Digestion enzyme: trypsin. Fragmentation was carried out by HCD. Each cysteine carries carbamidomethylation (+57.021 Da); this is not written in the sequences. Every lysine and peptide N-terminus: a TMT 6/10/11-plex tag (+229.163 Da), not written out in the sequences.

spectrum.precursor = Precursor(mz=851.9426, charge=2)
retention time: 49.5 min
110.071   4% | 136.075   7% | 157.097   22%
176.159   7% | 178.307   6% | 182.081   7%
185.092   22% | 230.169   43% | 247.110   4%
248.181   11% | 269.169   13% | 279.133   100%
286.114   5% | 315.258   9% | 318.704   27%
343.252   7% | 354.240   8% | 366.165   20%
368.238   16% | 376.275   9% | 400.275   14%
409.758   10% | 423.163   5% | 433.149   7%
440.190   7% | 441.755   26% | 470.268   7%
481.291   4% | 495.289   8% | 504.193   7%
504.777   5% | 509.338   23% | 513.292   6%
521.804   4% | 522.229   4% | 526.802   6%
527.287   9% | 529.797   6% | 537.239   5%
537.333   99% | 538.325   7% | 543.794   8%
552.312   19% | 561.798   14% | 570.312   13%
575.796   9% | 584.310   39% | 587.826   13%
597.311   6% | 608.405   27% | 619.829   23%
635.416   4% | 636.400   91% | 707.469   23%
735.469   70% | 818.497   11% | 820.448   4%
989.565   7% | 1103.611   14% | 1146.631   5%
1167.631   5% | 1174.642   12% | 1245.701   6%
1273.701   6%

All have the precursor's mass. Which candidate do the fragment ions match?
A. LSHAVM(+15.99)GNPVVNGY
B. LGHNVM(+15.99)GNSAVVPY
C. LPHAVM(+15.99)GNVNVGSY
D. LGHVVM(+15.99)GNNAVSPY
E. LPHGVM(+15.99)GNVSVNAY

D, peptide LGHVVM(+15.99)GNNAVSPY. Tally of matched b and y ions: 2 for A, 5 for B, 2 for C, 12 for D and 2 for E.

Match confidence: near certain
Fragment assignments: 182.081 -> y1, 279.133 -> y2, 366.165 -> y3, 343.252 -> b1, 400.275 -> b2, 537.333 -> b3, 636.400 -> b4, 735.469 -> b5, 470.268 -> b7(2+), 527.287 -> b8(2+), 584.310 -> b9(2+), 619.829 -> b10(2+), 989.565 -> b8-CH4SO, 1103.611 -> b9-CH4SO, 575.796 -> b9-NH3(2+), 1174.642 -> b10-CH4SO, 315.258 -> a1, 509.338 -> a3, 608.405 -> a4, 707.469 -> a5, 157.097 -> int. SP-CO, 185.092 -> int. SP, 247.110 -> int. VM(+15.99), 286.114 -> int. GNN, 433.149 -> int. M(+15.99)GNN, 110.071 -> immonium H, 136.075 -> immonium Y, 230.169 -> intact tag